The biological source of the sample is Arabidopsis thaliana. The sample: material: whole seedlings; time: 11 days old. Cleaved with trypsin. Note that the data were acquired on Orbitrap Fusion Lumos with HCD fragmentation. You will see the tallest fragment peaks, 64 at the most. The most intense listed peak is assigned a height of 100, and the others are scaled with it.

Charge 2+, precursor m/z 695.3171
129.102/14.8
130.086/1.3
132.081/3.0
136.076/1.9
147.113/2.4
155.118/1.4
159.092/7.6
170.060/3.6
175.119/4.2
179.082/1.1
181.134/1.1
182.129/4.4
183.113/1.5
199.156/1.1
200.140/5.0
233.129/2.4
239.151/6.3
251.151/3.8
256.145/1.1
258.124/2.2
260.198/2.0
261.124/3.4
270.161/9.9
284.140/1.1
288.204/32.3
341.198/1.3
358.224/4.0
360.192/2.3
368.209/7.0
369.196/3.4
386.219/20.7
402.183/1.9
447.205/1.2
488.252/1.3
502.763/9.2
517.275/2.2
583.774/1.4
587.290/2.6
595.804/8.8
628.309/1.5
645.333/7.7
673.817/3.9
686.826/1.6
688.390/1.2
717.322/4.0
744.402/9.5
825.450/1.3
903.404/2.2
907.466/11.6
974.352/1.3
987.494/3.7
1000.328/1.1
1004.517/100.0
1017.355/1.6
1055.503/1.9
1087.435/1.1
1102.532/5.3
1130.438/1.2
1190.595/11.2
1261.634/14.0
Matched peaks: 147.113: y1 +K | 260.198: y2 +L | 688.390: y6 | 825.450: y7 +H | 1055.503: y9 +DD | 1017.355: b8 | 1130.438: b9 +I | 129.102: y1-H2O | 130.086: y1-NH3 | 583.774: y10-NH3^2 | 1000.328: b8-NH3 | 179.082: a1 | 136.076: imm. Y
ID: (carb)-YQDDHGEEILK
Est. probability: 40%
Could also be: other - 60%